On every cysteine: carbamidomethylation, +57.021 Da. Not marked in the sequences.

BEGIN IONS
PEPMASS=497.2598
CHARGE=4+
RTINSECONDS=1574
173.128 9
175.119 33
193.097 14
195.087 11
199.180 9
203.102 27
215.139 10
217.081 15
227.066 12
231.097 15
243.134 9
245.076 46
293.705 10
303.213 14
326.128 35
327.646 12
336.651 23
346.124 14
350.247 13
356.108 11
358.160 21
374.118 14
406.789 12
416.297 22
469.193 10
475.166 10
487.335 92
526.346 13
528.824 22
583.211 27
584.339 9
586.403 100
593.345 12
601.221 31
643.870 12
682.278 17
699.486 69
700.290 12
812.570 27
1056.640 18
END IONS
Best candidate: MGHMGSVTEDELLVALKR
Probability: 99%
Lower-ranked matches: none close
PTMs: none; Monoisotopic mass: 1985.0074 Da; Precursor error: +1.3 ppm; Matched intensity: 90%; Bonds covered: 12 of 17; Organism: Coprothermobacter proteolyticus; Neutral mass: 1985.010 Da; Order not shown by the fragments: M1-H3, M4-S6, D10-E11
Peak labels: 586.403: y5, 487.335: y4, 699.486: y6, 245.076: internal-ED, 326.128: b3, 175.119: y1, 601.221: b6, 203.102: internal-TE-CO, 583.211: b6-H2O, 812.570: y7, 416.297: y3, 528.824: y9++, 358.160: internal-DEL, 1056.640: y9, 682.278: b7-H2O, 217.081: internal-ED-CO, 231.097: internal-TE, 374.118: internal-EDE, 346.124: internal-TED, 303.213: y2, 350.247: y6++, 643.870: y11++, 593.345: y10++, 700.290: b7, 227.066: internal-ED-H2O, 406.789: y7++, 356.108: internal-EDE-H2O, 195.087: internal-GH, 293.705: y5++, 475.166: internal-TEDE, 215.139: internal-EL-CO, 243.134: internal-EL, 584.339: y10-H2O++

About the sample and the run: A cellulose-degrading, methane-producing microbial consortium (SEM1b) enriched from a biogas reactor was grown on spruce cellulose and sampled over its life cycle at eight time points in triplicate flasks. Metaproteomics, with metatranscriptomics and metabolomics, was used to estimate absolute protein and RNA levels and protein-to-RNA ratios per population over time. Conditions of this sample: organism: SEM1b microbial consortium (Ruminiclostridium thermocellum, Coprothermobacter proteolyticus, Methanothermobacter thermautotrophicus and others); material: cells from culture; medium: spruce cellulose medium; time: 13 h. Enzymatic digestion was performed using trypsin. The peptide ions were fragmented by HCD; the mass spectrometer was Q Exactive.